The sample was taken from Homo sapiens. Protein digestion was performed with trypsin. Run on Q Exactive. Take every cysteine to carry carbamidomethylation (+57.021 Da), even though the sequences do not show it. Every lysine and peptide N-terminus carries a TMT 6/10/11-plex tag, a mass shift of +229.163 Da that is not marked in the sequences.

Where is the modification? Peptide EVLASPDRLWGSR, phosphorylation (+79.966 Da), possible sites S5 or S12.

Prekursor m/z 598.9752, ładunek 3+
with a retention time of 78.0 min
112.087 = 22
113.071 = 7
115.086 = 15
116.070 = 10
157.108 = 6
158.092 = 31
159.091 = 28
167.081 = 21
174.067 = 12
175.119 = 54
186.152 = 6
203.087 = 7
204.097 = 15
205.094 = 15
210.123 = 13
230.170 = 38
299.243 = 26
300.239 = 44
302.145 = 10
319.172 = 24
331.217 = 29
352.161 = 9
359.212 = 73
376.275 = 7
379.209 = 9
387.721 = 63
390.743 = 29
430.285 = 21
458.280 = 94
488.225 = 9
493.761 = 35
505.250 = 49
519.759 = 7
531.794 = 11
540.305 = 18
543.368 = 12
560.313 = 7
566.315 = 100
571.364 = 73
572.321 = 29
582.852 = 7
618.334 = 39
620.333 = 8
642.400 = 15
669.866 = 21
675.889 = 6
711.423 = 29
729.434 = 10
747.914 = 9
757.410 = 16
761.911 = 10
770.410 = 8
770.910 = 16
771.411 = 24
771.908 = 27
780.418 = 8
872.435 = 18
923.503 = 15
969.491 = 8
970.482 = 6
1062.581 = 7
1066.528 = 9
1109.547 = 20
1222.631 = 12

ion(s): y6^2 at 387.721, y4 at 505.250 and y5 at 618.334 | fits: S5 | does not fit: S12. The modified site is S5, giving EVLAS[Phospho]PDRLWGSR.

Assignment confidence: high, 99%
Interpreted peaks:
ion	m/z
immonium R-NH3	112.087
y1-H2O	157.108
y1-NH3	158.092
immonium W	159.091
y1	175.119
intact tag	230.170
y3-NH3	302.145
y3	319.172
a1	331.217
b1	359.212
y6-NH3^2	379.209
y6^2	387.721
a2	430.285
b2	458.280
y4-NH3	488.225
y8^2	493.761
y4	505.250
b8-H3PO4^2	540.305
a3	543.368
prec-H3PO4^3	566.315
b3	571.364
y5	618.334
y11-H3PO4^2	620.333
b4	642.400
y12-H3PO4^2	669.866
b5-H3PO4	711.423
y6-NH3	757.410
b12-H3PO4^2	761.911
y7-NH3	872.435
b7-H3PO4	923.503
y8-NH3	969.491